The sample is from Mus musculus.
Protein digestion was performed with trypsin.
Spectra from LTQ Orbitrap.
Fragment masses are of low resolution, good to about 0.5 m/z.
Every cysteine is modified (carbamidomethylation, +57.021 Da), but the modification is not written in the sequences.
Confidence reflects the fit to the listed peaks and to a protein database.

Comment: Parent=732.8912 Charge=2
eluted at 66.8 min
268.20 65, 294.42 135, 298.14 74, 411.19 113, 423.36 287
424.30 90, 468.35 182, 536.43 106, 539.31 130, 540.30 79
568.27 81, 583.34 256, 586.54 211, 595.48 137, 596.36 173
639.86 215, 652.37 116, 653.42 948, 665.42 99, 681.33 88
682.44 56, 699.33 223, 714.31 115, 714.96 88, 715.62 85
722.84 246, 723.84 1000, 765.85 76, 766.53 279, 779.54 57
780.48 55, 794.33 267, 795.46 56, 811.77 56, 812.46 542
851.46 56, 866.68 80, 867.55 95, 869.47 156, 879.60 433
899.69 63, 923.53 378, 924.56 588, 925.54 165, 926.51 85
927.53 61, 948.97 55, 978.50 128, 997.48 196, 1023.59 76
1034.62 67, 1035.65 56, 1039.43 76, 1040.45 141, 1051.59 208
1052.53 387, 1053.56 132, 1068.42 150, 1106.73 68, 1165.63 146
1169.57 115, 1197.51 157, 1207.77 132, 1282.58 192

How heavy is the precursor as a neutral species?
The neutral mass is 1463.768 Da, from (m/z − 1.00728) × 2.

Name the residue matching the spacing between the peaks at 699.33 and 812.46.
A difference of 113.13 is observed; it matches leucine or isoleucine (L/I), residue mass 113.08.

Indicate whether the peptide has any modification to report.
Yes, it has a heavy SILAC label on K13.

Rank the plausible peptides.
{"AWTQVLLGQAEDK[+6.0201]": "high"}

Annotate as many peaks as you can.
268.20,y2
468.35,y4
596.36,y5
653.42,y6
766.53,y7
879.60,y8
978.50,y9
1106.73,y10
1207.77,y11
586.54,b5
699.33,b6
812.46,b7
869.47,b8
997.48,b9
1068.42,b10
1197.51,b11
568.27,b5-H2O
681.33,b6-H2O
851.46,b8-H2O
1051.59,b10-NH3
723.84,prec-H2O 2+

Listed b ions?
b5, b6, b7, b8, b9, b10 and b11.

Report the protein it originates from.
Cytoplasmic dynein 1 heavy chain 1 (Dync1h1, Q9JHU4), residues 919 to 931.